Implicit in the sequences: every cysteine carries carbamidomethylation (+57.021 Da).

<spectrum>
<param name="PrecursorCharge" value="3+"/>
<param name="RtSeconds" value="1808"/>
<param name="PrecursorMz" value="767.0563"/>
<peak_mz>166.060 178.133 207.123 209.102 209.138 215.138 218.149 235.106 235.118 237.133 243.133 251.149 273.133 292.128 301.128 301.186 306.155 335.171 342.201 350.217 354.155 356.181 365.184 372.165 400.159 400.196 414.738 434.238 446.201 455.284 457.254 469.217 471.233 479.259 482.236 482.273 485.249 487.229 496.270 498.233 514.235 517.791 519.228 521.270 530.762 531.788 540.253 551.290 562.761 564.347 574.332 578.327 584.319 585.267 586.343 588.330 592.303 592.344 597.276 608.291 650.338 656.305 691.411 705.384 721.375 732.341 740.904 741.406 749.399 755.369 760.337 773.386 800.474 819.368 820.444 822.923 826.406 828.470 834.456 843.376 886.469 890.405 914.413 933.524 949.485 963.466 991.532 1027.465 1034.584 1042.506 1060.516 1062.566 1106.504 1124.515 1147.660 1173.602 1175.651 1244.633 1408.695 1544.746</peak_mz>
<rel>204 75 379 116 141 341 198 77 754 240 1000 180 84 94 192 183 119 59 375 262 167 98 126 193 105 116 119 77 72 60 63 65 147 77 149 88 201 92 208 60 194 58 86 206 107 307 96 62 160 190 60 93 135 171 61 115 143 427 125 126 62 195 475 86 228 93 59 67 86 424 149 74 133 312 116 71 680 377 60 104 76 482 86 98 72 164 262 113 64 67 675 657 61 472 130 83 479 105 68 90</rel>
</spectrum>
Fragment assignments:
- 218.149: y2
- 365.184: y3
- 585.267: y5
- 656.305: y6
- 819.368: y7
- 890.405: y8
- 1027.465: y9
- 514.235: y9++
- 1124.515: y10
- 562.761: y10++
- 243.133: b2
- 342.201: b3
- 455.284: b4
- 592.344: b5
- 691.411: b6
- 828.470: b7
- 414.738: b7++
- 991.532: b8
- 496.270: b8++
- 1062.566: b9
- 531.788: b9++
- 1175.651: b10
- 588.330: b10++
- 705.384: b12++
- 740.904: b13++
- 886.469: b16++
- 301.186: y3-CH4SO
- 521.270: y5-CH4SO
- 592.303: y6-CH4SO
- 755.369: y7-CH4SO
- 826.406: y8-CH4SO
- 963.466: y9-CH4SO
- 482.236: y9-CH4SO++
- 1060.516: y10-CH4SO
- 530.762: y10-CH4SO++
- 1173.602: y11-CH4SO
- 1244.633: y12-CH4SO
- 574.332: b5-H2O
- 215.138: a2
- 564.347: a5
- 800.474: a7
- 1147.660: a10
- 207.123: int(PH-CO)
- 209.102: int(HA)
- 209.138: int(HV-CO)
- 235.106: int(YA)
- 235.118: int(PH)
- 237.133: int(HV)
- 251.149: int(LH)
- 273.133: int(HY-CO)
- 292.128: int(YAG)
- 301.128: int(HY)
- 306.155: int(PHA)
- 350.217: int(VLH)
- 372.165: int(HYA)
- 400.196: int(VHY)
- 469.217: int(PHAY)
- 471.233: int(VHYA)
- 479.259: int(EVLH)
- 485.249: int(HYAI)
- 540.253: int(PHAYA)
- 597.276: int(PHAYAG)
- 741.406: b13++ 13C
Best candidate: IEVLHVHYAIPHAYAGYM[Oxidation]AK
Estimated confidence: 99%
Mods: oxidation on M18
Molecular formula: C108H159N27O27S
Precursor error: -6.5 ppm
Intensity explained: 81%
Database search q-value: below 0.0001
Taxon: Flavobacterium johnsoniae
Observed mass: 2298.147 Da
Order not fixed by the main ion series: I1-E2, A19-K20

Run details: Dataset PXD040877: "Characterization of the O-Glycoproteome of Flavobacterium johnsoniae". Origin (species): Flavobacterium johnsoniae UW101. Conditions of this sample: strain: UW101; material: soluble fraction; extract: SDS-PAGE gel bands, trypsin digest. The digestion used trypsin. Data were collected on Orbitrap Fusion Lumos.